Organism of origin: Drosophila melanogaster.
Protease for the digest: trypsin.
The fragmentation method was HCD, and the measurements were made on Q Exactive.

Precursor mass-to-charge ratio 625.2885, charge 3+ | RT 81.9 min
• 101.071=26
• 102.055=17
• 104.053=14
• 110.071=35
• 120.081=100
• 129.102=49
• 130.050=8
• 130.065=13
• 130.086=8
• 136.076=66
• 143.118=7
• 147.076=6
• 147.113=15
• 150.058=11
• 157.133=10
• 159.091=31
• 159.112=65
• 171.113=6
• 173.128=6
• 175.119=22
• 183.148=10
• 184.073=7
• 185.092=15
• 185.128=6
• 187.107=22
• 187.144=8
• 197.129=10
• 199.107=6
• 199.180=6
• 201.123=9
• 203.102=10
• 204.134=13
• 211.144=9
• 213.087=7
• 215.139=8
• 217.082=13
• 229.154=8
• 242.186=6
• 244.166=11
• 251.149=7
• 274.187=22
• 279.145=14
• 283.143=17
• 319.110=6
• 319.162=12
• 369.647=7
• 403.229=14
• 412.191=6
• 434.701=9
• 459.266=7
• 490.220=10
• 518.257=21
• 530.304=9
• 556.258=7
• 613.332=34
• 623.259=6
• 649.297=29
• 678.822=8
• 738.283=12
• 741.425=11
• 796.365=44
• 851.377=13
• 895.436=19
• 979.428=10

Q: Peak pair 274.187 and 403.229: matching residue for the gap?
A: The gap comes to 129.042. The residue that fits is glutamate (E), residue mass 129.043.

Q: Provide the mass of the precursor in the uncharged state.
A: First m/z − 1.00728, then × 3: 1872.844 Da.

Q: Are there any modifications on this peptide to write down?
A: Nope.

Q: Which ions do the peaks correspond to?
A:
y1 +R	175.119
y2 +V	274.187
y3 +E	403.229
y4 +D	518.257
y5 +M	649.297
y6 +F	796.365
y7 +V	895.436
b2 +DP	213.087
b6	738.283
b6^2+	369.647
b7 +L	851.377
b8 +Q	979.428
b8^2+	490.220
a2	185.092
internal-PMEHQ	623.259
immonium Q	101.071
immonium E	102.055
immonium M	104.053
immonium H	110.071
immonium F	120.081

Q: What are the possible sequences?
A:
1) DPMEHQLQVFMDEVR (confidence 0.99)